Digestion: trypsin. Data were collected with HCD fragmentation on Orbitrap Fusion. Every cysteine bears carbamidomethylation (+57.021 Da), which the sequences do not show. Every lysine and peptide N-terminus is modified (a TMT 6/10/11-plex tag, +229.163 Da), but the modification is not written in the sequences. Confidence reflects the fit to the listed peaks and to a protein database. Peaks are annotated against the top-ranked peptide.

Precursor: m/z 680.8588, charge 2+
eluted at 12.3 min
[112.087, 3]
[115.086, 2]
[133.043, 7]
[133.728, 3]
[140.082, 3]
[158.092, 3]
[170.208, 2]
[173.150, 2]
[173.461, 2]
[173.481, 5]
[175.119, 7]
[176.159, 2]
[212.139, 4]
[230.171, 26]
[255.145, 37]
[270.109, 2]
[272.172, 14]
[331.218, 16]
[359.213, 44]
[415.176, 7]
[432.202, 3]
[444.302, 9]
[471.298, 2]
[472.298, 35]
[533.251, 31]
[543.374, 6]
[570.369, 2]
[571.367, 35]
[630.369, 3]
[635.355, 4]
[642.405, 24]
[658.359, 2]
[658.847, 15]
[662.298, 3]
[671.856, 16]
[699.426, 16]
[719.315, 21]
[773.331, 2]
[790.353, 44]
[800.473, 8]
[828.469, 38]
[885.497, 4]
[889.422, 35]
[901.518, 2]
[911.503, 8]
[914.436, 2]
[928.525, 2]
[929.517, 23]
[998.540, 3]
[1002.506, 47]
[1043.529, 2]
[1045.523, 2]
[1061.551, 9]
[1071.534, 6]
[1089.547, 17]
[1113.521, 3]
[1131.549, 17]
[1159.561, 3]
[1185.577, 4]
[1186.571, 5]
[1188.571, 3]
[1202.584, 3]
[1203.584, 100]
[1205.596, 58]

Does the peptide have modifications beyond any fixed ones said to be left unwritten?
No reportable modification.

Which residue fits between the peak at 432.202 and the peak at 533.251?
Gap: 101.049 | Match: threonine (T) | Residue mass: 101.048

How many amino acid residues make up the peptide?
The peptide is 10 residues long.

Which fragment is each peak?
[(112.087, "R-NH3 immonium"), (133.043, "C(cam) immonium"), (158.092, "y1-NH3+"), (175.119, "y1+"), (230.171, "whole tag"), (255.145, "y2-NH3+"), (272.172, "y2+"), (331.218, "a1+"), (359.213, "b1+"), (415.176, "y3-NH3+"), (432.202, "y3+"), (444.302, "a2+"), (472.298, "b2+"), (533.251, "y4+"), (543.374, "a3+"), (571.367, "b3+"), (642.405, "b4+"), (662.298, "y5+"), (671.856, "prec-H2O++"), (699.426, "b5+"), (719.315, "y6+"), (773.331, "y7-NH3+"), (790.353, "y7+"), (800.473, "a6+"), (828.469, "b6+"), (889.422, "y8+"), (901.518, "a7+"), (911.503, "b7-H2O+"), (929.517, "b7+"), (1002.506, "y9+"), (1061.551, "a8+"), (1071.534, "b8-H2O+"), (1089.547, "b8+")]

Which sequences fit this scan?
ELVAGETCPR
Certainty: 99%

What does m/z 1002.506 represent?
m/z 1002.506 is assigned as y9+, that is, the last 9 residues (LVAGETCPR), charge 1+.

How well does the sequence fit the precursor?
Error in ppm: +0.8 (calculated m/z 680.8582).

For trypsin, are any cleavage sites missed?
No.